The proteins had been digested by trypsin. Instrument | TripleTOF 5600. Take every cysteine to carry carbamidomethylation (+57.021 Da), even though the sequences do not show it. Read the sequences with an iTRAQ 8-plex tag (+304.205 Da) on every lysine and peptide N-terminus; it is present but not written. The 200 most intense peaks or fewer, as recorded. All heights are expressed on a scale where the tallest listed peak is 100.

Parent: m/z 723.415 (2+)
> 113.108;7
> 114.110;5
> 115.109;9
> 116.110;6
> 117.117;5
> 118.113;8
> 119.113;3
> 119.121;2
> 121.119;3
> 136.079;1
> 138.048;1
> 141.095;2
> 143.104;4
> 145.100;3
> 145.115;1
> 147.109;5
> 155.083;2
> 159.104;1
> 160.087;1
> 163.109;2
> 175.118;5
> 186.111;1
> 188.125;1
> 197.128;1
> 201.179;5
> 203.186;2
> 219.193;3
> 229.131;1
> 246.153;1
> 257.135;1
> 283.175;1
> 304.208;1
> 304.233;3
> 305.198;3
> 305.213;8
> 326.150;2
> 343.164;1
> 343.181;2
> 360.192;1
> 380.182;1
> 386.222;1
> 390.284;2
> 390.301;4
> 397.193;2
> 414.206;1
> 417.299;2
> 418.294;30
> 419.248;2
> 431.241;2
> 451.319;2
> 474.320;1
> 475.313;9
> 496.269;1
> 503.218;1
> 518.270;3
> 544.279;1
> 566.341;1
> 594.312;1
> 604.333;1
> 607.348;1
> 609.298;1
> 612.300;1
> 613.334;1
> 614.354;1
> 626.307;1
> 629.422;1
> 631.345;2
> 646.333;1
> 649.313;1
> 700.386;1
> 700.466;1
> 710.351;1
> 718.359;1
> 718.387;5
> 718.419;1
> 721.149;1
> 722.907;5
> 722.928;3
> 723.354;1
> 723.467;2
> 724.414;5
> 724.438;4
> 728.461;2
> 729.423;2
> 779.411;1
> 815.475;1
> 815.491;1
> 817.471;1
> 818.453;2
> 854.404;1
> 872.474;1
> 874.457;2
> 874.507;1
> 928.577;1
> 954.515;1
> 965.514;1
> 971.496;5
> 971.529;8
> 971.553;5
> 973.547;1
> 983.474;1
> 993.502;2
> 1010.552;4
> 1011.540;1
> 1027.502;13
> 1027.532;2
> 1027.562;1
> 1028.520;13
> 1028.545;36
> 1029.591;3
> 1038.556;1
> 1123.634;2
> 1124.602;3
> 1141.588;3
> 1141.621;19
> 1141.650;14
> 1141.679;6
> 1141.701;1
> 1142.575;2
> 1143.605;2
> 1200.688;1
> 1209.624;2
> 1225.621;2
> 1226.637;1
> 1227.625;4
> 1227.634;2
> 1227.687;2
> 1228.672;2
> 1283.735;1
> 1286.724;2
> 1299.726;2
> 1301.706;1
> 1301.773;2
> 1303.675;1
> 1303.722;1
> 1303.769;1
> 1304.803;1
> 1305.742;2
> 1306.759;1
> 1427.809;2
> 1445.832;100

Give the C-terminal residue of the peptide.
Arginine (R).

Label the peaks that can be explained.
1445.832 precursor, 1028.545 y11, 418.294 b1, 475.313 b2, 115.109 reporter, 305.213 tag ion, 118.113 reporter, 971.529 y10, 113.108 reporter, 116.110 reporter, 117.117 reporter, 175.118 y1, 114.110 reporter, 718.387 y7, 390.301 a1, 1010.552 y11-H2O, 119.113 reporter, 518.270 y5, 121.119 reporter, 728.461 b5, 119.121 reporter, 631.345 y6, 431.241 y4, 874.457 y9, 613.334 y6-H2O, 1011.540 y11-NH3, 954.515 y10-NH3, 229.131 y2-NH3, 928.577 b7, 1200.688 b10, 246.153 y2, 815.491 b6, 360.192 y3, 700.466 a5, 414.206 y4-NH3

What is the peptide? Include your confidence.
IGPGVSISANAR
Match probability: 99%
Could also be: none close

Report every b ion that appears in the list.
b1, b2, b5, b6, b7 and b10.